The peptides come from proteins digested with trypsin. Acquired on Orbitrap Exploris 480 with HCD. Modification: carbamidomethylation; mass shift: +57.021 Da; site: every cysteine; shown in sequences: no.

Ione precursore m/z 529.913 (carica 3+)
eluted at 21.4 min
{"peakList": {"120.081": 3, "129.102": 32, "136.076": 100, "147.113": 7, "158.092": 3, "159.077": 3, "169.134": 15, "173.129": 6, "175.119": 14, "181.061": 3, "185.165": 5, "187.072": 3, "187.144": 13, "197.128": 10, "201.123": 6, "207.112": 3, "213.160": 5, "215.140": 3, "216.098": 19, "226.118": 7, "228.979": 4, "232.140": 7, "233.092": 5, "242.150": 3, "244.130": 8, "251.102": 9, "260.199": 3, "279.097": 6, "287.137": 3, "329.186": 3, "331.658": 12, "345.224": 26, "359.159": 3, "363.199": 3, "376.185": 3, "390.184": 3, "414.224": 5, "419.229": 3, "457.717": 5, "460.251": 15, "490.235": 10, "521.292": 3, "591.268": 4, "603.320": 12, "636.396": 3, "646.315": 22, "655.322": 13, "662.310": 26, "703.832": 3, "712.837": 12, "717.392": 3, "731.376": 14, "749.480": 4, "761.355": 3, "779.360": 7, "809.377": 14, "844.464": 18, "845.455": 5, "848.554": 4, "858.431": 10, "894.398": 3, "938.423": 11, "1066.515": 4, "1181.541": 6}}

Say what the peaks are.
[(175.119, "y1 +R"), (232.140, "y2 +G"), (345.224, "y3 +L"), (460.251, "y4 +D"), (646.315, "y6 +DA"), (809.377, "y7 +Y"), (938.423, "y8 +E"), (1066.515, "y9 +K"), (1181.541, "y10 +D"), (591.268, "y10(2+)"), (655.322, "y11(2+) +K"), (712.837, "y12(2+) +D"), (279.097, "b2 +YD"), (779.360, "b6"), (390.184, "b6(2+)"), (158.092, "y1-NH3"), (703.832, "y12-H2O(2+)"), (251.102, "a2"), (159.077, "int(DA-CO)"), (187.072, "int(DA)"), (244.130, "int(DK)"), (136.076, "immonium Y")]

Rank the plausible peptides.
YDKDKEYDADLGR
Probability: 99%

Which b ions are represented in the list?
b2 and b6.

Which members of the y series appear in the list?
y1, y2, y3, y4, y6, y7, y8, y9, y10, y11 and y12.

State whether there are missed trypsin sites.
Cleavage was missed after K3 and K5, for a total of 2.

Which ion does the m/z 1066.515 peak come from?
mz=1066.515; ion=y9; description=the last 9 residues (KEYDADLGR), charge 1+